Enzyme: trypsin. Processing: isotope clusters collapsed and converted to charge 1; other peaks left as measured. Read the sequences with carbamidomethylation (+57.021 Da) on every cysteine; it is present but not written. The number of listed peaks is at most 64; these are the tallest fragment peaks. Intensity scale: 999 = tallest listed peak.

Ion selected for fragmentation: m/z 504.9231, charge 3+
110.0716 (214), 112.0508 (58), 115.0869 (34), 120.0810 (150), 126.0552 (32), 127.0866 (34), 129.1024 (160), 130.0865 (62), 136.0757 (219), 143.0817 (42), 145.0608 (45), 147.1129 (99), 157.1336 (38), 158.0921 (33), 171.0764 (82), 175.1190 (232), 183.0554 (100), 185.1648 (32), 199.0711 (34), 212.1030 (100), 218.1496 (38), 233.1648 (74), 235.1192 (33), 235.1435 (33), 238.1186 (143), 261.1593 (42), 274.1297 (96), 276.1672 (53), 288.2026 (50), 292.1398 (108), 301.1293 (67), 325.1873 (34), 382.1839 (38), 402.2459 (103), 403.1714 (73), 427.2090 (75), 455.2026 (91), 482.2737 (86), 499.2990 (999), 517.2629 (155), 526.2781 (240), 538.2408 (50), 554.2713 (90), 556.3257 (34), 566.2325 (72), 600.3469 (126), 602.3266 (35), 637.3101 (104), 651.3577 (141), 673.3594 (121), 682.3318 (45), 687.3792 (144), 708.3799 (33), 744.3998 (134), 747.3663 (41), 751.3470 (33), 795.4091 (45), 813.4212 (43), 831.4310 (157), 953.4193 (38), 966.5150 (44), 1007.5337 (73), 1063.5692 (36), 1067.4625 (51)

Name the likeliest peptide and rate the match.
GPHYVQSGSTPNLR [99%]

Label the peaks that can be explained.
immonium H 110.0716
a2 127.0866
immonium Y 136.0757
internal SG 145.0608
y1-NH3 158.0921
y1 175.1190
internal PN 212.1030
internal PH 235.1192
b3-H2O 274.1297
y2 288.2026
b3 292.1398
internal HY 301.1293
internal PNL 325.1873
y3 402.2459
a4 427.2090
b4 455.2026
y4-NH3 482.2737
y4 499.2990
a5 526.2781
b5 554.2713
y5 600.3469
b6 682.3318
y6 687.3792
y7 744.3998
b7-H2O 751.3470
y8-H2O 813.4212
y8 831.4310

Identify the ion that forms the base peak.
The m/z 499.2990 peak is y4, meaning the last 4 residues (PNLR), charge 1+.

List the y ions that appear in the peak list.
y1, y2, y3, y4, y5, y6, y7 and y8.

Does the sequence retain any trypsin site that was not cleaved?
It has none.

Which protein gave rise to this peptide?
LOW QUALITY PROTEIN: uncharacterized protein LOC118282030 (LOC118282030, A0A9R0F1Y5, Spodoptera frugiperda), residues 534 to 547 (not unique: other genes encoding it, 3).